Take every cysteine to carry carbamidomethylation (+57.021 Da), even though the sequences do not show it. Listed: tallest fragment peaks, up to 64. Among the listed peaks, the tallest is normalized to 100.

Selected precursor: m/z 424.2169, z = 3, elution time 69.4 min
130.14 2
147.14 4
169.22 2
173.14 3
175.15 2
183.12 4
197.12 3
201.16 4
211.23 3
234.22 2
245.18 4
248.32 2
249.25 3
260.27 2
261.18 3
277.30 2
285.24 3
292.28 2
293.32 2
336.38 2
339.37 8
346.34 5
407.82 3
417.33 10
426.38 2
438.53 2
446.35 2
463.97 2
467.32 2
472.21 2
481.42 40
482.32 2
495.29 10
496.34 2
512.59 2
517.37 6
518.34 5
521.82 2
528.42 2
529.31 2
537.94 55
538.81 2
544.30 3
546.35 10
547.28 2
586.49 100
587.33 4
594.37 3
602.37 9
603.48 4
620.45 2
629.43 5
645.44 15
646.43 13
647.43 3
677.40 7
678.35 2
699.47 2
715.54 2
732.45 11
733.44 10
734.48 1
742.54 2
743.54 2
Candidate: VPIFHMEAGNR
Match confidence: 0.99
Close rivals: none
Modifications: none | Formula: C56H87N17O15S | Calculated mass: 1269.6288 Da | Mass error: +0.0 ppm | Intensity explained: 58% | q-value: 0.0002 | Observed mass: 1269.629 Da
Matched peaks:
b2 197.12
y6(2+) 339.37
y3 346.34
y7(2+) 407.82
y4 417.33
y8(2+) 481.42
y9(2+) 537.94
y5 546.35
y5 isotope 547.28
y10(2+) 586.49
b5 594.37
y6 677.40
y6 isotope 678.35

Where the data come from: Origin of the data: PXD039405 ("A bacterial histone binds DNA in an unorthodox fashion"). Sample details: organism: Bdellovibrio bacteriovorus; material: cells; extract: sucrose gradient top fraction (soluble cytosolic proteins); method: LTQ Orbitrap Velos, CID, 120 min stepped gradient. Proteins were digested with trypsin. Fragmentation technique: CID. The fragment scans are low resolution (about ±0.5 m/z).